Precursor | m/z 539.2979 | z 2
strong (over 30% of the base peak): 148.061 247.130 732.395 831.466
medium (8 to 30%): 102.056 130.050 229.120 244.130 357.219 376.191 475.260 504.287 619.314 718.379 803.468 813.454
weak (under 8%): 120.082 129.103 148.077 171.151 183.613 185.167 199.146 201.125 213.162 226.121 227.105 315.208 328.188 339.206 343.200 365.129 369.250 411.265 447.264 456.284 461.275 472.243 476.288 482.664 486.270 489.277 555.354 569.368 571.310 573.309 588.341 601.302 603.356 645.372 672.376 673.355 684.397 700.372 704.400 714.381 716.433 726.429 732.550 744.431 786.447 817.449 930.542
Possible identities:
#1 DKIFDLVVE (99%)
Formula: C50H80N10O16 | Calculated monoisotopic mass: 1076.5754 Da | Precursor mass error: +5.4 ppm | Bonds covered: 7 of 8 | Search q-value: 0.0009 | Precursor neutral mass: 1076.581 Da | Specificity: one end was not made by the enzyme
What each peak is:
y1 148.06
y2 247.13
b2 244.13
b3 357.22
b4 504.29
b5 619.31
b6 732.40
b7 831.47
b8 930.54
y1-H2O 130.05
y2-H2O 229.12
y3-H2O 328.19
b2-H2O 226.12
b2-NH3 227.11
b3-H2O 339.21
b4-H2O 486.27
b5-H2O 601.30
b6-H2O 714.38
b7-H2O 813.45
a4 476.29
a6 704.40
a7 803.47
internal-VV-CO 171.15
internal-LV-CO 185.17
internal-VV 199.15
internal-LV 213.16
internal-IFD 376.19
internal-FDLV 475.26
internal-IFDL 489.28
immonium E 102.06
immonium F 120.08

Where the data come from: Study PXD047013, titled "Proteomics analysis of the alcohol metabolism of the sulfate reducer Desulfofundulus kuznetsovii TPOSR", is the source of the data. The sample analysed here came from Desulfofundulus sp. TPOSR. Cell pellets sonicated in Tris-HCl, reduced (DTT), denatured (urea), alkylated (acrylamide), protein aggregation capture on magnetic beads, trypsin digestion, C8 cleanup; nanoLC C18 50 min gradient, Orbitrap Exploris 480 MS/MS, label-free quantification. Conditions of this sample: strain: TPOSR (DSM 110707); genome: GCF_011393055.1; material: cells; treatment: methanol (20 mM) as electron donor; time: mid-exponential phase. The peptides result from digestion with trypsin. The instrument in this experiment was Orbitrap Exploris 480; ions were fragmented by HCD.